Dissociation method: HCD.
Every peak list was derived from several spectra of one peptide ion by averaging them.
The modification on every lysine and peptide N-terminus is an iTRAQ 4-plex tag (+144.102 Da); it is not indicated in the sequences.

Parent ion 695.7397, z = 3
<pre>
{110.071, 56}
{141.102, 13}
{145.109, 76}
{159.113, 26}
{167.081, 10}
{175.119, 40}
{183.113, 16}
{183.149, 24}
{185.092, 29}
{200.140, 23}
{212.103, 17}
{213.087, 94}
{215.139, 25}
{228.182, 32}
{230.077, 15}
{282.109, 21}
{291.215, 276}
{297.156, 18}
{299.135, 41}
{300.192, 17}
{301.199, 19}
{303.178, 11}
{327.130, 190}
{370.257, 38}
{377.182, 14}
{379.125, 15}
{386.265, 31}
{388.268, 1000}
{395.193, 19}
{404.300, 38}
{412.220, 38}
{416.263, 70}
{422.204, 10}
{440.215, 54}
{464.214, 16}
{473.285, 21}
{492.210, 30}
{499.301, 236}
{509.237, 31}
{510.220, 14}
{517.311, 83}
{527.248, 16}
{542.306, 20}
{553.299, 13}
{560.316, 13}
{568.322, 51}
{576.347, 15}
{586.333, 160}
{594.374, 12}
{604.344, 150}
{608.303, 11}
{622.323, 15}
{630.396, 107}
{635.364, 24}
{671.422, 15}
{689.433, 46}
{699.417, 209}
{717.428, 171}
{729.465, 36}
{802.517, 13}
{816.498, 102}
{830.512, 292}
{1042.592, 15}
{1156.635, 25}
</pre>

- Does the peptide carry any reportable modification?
  No reportable modification.

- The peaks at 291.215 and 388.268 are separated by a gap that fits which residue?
  It works out to 97.053, which fits proline (P) (residue mass 97.053).

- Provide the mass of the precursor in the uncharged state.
  Using (m/z − 1.00728) × 3, the mass is 2084.197 Da.

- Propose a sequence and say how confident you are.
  {"TGLTSILPDNISVLEPK": "99%"}

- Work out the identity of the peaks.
  145.109  tag ion
185.092  int PD-CO
213.087  int PD
215.139  int LT
230.077  int DN
291.215  y1
300.192  int ISV
303.178  b2
327.130  int PDN
370.257  y2-H2O
388.268  y2
416.263  b3
440.215  int LPDN
499.301  b4-H2O
517.311  b4
527.248  int PDNIS
576.347  a5
586.333  b5-H2O
604.344  b5
630.396  y4
689.433  a6
699.417  b6-H2O
717.428  b6
729.465  y5
802.517  a7
816.498  y6
830.512  b7
1042.592  b9
1156.635  b10

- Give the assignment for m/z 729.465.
  The ion y5 gives the peak at m/z 729.465; it corresponds to the last 5 residues (VLEPK), charge 1+.